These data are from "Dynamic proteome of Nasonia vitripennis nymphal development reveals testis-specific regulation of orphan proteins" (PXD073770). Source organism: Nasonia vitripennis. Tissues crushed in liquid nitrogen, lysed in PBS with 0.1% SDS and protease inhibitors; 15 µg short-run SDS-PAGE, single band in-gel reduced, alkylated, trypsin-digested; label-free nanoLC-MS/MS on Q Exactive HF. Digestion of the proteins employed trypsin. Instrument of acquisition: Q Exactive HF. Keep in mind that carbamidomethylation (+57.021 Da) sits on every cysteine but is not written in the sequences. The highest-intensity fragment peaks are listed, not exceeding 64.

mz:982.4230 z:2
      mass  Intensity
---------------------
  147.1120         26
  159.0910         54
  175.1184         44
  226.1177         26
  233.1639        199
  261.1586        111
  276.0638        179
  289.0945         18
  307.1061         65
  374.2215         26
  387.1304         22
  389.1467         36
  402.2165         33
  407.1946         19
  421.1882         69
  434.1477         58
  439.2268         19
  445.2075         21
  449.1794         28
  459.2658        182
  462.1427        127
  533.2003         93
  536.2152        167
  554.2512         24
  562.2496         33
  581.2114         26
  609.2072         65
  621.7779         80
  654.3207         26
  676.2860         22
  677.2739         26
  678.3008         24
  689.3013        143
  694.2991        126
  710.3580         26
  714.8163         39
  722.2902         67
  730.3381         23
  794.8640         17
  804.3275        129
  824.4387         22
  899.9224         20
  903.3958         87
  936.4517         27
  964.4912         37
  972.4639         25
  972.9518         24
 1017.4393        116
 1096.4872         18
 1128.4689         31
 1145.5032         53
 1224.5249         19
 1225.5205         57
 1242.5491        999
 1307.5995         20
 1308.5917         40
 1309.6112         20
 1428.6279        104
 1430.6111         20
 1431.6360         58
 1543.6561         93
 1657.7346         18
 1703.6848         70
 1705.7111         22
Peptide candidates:
- FICDWPQNVDRPECQ	0.99
Mods: only the fixed ones; Matched intensity: 78%; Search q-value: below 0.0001; Protein match: chitinase (100117528, A0A7M7H4J2); Protein positions: 524-538; Taxon: Nasonia vitripennis; Residues whose order the peaks leave open: F1-I2, P12-E13, C14-Q15
What each peak is: y(2) +CQ at 307.1061 | y(4) +PE at 533.2003 | y(5) +R at 689.3013 | y(6) +D at 804.3275 | y(7) +V at 903.3958 | y(8) +N at 1017.4393 | y(9) +Q at 1145.5032 | y(10) +P at 1242.5491 | y(10)^2 at 621.7779 | y(11) +W at 1428.6279 | y(11)^2 at 714.8163 | y(12) +D at 1543.6561 | y(13) +C at 1703.6848 | b(2) +FI at 261.1586 | b(3) +C at 421.1882 | b(4) +D at 536.2152 | b(5) +W at 722.2902 | b(11) at 1431.6360 | b(13) +PE at 1657.7346 | y(2)-18 at 289.0945 | y(9)-17 at 1128.4689 | y(10)-17 at 1225.5205 | a(2) at 233.1639 | a(5) at 694.2991 | int(PQ) at 226.1177 | int(CD) at 276.0638 | int(PEC) at 387.1304 | int(ICD) at 389.1467 | int(PQNV) at 439.2268 | int(CDW) at 462.1427 | int(PQNVD) at 554.2512 | int(PQNVDR) at 710.3580 | W immonium at 159.0910